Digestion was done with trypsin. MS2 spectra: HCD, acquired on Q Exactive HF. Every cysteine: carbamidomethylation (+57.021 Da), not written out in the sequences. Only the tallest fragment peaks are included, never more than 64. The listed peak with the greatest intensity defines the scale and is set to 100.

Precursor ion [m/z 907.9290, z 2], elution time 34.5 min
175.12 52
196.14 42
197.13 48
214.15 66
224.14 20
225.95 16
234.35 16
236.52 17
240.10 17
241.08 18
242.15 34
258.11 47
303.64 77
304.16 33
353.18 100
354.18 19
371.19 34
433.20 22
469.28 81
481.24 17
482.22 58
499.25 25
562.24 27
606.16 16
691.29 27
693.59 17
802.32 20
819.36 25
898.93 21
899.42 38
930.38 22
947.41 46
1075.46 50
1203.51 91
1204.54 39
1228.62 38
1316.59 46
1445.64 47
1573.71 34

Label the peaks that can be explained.
175.12 -> y1 +R, 304.16 -> y2 +E, 433.20 -> y3 +E, 562.24 -> y4 +E, 691.29 -> y5 +E, 819.36 -> y6 +Q, 947.41 -> y7 +Q, 1075.46 -> y8 +Q, 1203.51 -> y9 +Q, 1316.59 -> y10 +L, 1445.64 -> y11 +E, 1573.71 -> y12 +Q, 242.15 -> b2 +QL, 499.25 -> b4 +QE, 802.32 -> y6-NH3, 930.38 -> y7-NH3, 224.14 -> b2-H2O, 353.18 -> b3-NH3, 481.24 -> b4-H2O, 482.22 -> b4-NH3, 214.15 -> a2, 898.93 -> p-H2O++, 899.42 -> p-NH3++, 240.10 -> int(QE-H2O), 258.11 -> int(QE), 371.19 -> int(LQE)

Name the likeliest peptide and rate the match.
QLQELQQQQEEEER [very high]

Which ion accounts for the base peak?
It is b3-NH3 at m/z 353.18: the first 3 residues (QLQ), charge 1+ after loss of ammonia.

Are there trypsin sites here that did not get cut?
Count: 0.